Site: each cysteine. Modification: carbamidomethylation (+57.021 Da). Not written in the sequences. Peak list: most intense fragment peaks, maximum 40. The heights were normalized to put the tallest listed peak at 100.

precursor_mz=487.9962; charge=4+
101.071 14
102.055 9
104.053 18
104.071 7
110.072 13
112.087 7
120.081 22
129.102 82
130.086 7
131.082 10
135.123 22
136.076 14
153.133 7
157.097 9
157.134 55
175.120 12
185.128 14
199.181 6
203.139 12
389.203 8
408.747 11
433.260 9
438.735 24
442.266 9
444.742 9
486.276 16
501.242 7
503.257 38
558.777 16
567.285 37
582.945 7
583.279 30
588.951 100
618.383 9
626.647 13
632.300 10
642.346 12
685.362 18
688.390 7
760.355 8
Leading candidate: ALSRQEMQEVQSSRSGR
Chance of being right: 0.99
Modified residues: none; Calculated monoisotopic mass: 1947.9545 Da; Explained intensity: 53%; Bonds covered: 8 of 16; Source protein: Heterogeneous nuclear ribonucleoproteins A2/B1 (HNRNPA2B1, P22626); Protein's organism: Homo sapiens; Precursor neutral mass: 1947.956 Da
Assignments: imm(Q) at 101.071, imm(E) at 102.055, imm(M) at 104.053, imm(R-NH3) at 112.087, a2 at 157.134, y1 at 175.120, b2 at 185.128, y7 2+ at 389.203, y8 2+ at 438.735, int(SRQE) at 501.242, y9 2+ at 503.257, y10-NH3 2+ at 558.777, y10 2+ at 567.285, y15 3+ at 588.951, y16 3+ at 626.647, b6 at 685.362

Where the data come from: Sample source (organism): Homo sapiens. Proteins were proteolysed with trypsin. Precursor fragmentation: HCD.